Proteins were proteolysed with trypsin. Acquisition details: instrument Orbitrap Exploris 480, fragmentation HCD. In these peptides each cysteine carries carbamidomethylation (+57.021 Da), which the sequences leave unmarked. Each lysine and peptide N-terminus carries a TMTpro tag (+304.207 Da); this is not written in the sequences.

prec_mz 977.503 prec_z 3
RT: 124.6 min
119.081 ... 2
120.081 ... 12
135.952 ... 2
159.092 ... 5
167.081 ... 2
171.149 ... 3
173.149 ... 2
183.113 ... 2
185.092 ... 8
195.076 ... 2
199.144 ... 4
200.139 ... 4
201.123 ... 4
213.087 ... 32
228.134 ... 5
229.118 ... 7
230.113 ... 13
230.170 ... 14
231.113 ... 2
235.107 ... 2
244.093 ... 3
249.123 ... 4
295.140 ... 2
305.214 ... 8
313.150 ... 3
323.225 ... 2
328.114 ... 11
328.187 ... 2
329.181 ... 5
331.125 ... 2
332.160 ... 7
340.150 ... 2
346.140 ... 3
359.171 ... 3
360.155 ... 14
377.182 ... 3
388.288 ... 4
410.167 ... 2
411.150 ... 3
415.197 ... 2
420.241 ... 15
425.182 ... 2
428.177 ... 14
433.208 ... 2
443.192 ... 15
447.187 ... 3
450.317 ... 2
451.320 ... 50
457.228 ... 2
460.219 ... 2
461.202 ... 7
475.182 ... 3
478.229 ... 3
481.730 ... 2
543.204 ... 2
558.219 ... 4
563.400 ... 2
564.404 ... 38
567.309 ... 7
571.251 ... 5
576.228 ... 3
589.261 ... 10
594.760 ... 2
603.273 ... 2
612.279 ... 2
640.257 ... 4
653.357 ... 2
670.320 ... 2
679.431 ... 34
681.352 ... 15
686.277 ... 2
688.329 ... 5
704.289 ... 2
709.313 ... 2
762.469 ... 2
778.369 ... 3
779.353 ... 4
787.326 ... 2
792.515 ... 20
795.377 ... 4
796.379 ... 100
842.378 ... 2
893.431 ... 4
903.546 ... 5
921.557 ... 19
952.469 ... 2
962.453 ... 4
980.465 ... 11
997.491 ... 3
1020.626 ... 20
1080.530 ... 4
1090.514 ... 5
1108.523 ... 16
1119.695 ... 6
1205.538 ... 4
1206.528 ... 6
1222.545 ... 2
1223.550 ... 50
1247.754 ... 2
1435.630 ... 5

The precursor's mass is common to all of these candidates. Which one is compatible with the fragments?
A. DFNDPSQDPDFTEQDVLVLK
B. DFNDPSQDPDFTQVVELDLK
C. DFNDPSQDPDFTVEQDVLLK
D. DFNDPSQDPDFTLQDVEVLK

Answer: B, DFNDPSQDPDFTQVVELDLK. The b and y ions that match come to 12 for A, 17 for B, 12 for C and 13 for D.

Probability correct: 0.99
Fragment assignments: y1 451.320 | y2 564.404 | y3 679.431 | y4 792.515 | y5 921.557 | y6 1020.626 | y7 1119.695 | y8 1247.754 | b1 420.241 | b2 567.309 | b3 681.352 | b4 796.379 | b5 893.431 | b6 980.465 | b7 1108.523 | b8 1223.550 | b10 1435.630 | y5-H2O 903.546 | b4-H2O 778.369 | b4-NH3 779.353 | b6-H2O 962.453 | b7-H2O 1090.514 | b8-H2O 1205.538 | b8-NH3 1206.528 | a3 653.357 | a6 952.469 | a7 1080.530 | PS-H2O internal 167.081 | VV-CO internal 171.149 | PS internal 185.092 | VV internal 199.144 | QV-CO internal 200.139 | VE-CO internal 201.123 | DP internal 213.087 | QV internal 228.134 | VE internal 229.118 | TQ internal 230.113 | FT-H2O internal 231.113 | QD internal 244.093 | FT internal 249.123 | PSQ-H2O internal 295.140 | PSQ internal 313.150 | DPD internal 328.114 | VVE internal 328.187 | TQV internal 329.181 | SQD internal 331.125 | FTQ-H2O internal 359.171 | PDF internal 360.155 | FTQ internal 377.182 | DPSQ internal 428.177 | VELD internal 457.228 | PDFT internal 461.202 | DPDF internal 475.182 | PDFTQ internal 589.261 | PSQDPD internal 640.257 | PDFTQV internal 688.329 | Imm-F 120.081 | tag ion 305.214